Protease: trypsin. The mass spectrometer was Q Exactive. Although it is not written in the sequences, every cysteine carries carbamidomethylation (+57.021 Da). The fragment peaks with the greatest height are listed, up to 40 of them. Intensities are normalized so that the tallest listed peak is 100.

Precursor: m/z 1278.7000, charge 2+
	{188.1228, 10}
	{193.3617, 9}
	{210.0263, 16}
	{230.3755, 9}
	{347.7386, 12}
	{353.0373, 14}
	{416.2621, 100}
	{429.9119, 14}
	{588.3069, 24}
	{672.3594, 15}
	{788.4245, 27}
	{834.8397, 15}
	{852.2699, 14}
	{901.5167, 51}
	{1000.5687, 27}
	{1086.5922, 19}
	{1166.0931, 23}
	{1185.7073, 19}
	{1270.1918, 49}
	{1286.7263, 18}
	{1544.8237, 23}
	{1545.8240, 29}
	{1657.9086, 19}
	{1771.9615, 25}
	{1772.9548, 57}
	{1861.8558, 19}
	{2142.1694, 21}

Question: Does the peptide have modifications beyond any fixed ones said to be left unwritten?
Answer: None.

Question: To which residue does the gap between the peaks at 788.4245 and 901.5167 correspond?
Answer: The interval measures 113.0922 and matches leucine or isoleucine (L/I), residue mass 113.0841.

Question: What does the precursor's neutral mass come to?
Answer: Neutral mass = 2 × (m/z − 1.00728) = 2555.385 Da.

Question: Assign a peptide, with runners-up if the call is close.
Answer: ILGTETGINLEETGKVLSIGDGIAR [0.99]

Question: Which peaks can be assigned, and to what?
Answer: y4 = 416.26; y6 = 588.31; y8 = 788.42; y9 = 901.52; y10 = 1000.57; y12 = 1185.71; y13 = 1286.73; y15 = 1544.82; y16 = 1657.91; y17 = 1771.96; y21++ = 1086.59; b7 = 672.36; precursor-NH3++ = 1270.19; y15 13C = 1545.82

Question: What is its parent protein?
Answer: ATP synthase subunit alpha, mitochondrial (atp-1, Q9XXK1), residues 44 to 68.

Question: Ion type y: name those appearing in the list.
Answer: y4, y6, y8, y9, y10, y12, y13, y15, y16, y17 and y21.

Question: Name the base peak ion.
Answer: m/z 416.2621: y4, the last 4 residues (GIAR), charge 1+.

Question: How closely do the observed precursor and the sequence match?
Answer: Theory gives m/z 1278.6976; the error is then +1.9 ppm.